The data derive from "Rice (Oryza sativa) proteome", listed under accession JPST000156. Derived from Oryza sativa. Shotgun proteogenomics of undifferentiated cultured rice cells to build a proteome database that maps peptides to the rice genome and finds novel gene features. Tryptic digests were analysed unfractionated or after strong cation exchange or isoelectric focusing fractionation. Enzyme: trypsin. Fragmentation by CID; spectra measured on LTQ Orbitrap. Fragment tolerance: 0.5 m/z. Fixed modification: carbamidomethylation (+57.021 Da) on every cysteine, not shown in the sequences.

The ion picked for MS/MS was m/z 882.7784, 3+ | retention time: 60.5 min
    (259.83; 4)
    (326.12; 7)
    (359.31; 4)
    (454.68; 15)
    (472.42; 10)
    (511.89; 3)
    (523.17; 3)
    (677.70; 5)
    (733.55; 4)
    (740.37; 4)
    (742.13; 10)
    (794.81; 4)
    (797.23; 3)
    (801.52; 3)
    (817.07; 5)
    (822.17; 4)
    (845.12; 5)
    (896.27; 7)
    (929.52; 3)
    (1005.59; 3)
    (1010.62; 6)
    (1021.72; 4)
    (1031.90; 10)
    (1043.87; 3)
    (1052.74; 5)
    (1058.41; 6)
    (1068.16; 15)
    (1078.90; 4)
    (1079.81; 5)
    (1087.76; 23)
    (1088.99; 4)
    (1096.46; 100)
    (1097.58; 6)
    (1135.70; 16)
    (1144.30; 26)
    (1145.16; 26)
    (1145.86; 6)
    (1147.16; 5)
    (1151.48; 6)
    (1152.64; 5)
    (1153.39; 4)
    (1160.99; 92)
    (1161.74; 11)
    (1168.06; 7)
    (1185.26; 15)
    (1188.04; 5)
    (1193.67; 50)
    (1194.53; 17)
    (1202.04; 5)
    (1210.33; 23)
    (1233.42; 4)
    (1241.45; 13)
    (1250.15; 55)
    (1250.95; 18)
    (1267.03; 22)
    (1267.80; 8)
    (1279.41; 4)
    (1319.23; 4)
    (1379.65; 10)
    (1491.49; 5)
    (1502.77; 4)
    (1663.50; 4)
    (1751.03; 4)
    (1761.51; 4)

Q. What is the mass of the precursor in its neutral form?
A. Subtract 1.00728 from the m/z and multiply the result by 3: 2645.313 Da.

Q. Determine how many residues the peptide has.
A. 26 amino acid residues.

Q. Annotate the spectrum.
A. 359.31 y3 +VLK, 472.42 y4 +L, 929.52 y8, 1058.41 y9 +E, 1379.65 y12 +SFS, 1068.16 y21²⁺, 1096.46 y22²⁺ +G, 1160.99 y23²⁺ +E, 1210.33 y24²⁺ +V, 1267.03 y25²⁺ +L, 326.12 b3 +(ac)-ALV, 740.37 b7, 797.23 b8 +G, 896.27 b9 +V, 677.70 b15²⁺, 1144.30 b23²⁺, 1193.67 b24²⁺ +V, 1250.15 b25²⁺ +L, 1151.48 b13-NH3, 742.13 b16-H2O²⁺, 1078.90 b22-H2O²⁺, 1135.70 b23-H2O²⁺, 1185.26 b24-H2O²⁺, 1241.45 b25-H2O²⁺, 1087.76 y22-H2O²⁺ or b22²⁺, 1152.64 b13-NH3 isotope

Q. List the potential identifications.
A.
* (ac)-ALVEGNNGVSGGAVSFSEEQEALVLK (prob. 0.99)

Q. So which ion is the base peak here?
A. The peak at m/z 1096.46 is assigned to y22²⁺, which represents the last 22 residues (GNNGVSGGAVSFSEEQEALVLK), charge 2+.

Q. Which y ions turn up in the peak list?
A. y3, y4, y8, y9, y12, y21, y22, y23, y24 and y25.

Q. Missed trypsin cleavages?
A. Count: 0.

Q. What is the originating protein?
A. Anaerobic nitrite reductase NSHB2 (NSHB2, O04985), residues 2 to 27.